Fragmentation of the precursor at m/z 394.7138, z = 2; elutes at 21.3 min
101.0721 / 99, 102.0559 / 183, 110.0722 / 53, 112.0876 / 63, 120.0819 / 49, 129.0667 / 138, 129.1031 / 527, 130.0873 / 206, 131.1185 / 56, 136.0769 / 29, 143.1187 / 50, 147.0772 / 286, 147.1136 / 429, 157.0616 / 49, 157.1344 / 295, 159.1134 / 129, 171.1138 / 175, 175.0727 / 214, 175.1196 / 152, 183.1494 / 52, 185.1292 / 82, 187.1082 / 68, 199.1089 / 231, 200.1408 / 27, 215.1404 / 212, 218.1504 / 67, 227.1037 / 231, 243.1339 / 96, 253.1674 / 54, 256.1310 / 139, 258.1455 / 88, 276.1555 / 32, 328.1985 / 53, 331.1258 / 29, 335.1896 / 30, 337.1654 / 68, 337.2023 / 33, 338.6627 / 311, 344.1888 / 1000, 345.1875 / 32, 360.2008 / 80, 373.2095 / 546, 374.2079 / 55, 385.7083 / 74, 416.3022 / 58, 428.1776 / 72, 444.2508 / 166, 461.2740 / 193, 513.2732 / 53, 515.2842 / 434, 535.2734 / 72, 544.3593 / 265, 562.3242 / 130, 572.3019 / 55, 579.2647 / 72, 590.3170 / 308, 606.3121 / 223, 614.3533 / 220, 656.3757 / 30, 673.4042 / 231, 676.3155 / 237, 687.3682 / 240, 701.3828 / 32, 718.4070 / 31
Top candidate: SSVAAPEK
Confidence: secure, 99%
Modified residues: none; Chemical formula: C33H57N9O13; Calculated mass: 787.4076 Da; Matched intensity: 37%; Cleavages seen: 7 of 7; Protein: Protein SCAF11 (SCAF11, Q99590); Organism: Homo sapiens; Observed mass: 787.413 Da; Order not fixed by the main ion series: none
Peak identities:
mz,ion
147.1136,y1
276.1555,y2
373.2095,y3
444.2508,y4
515.2842,y5
258.1455,y5++
614.3533,y6
701.3828,y7
175.0727,b2
513.2732,b6
129.1031,y1-H2O
130.0873,y1-NH3
157.0616,b2-H2O
256.1310,b3-H2O
147.0772,a2
385.7083,p-H2O++
102.0559,imm. E

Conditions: The sample was prepared from Homo sapiens. Peptides were generated by digestion with trypsin. How were the ions fragmented? By HCD.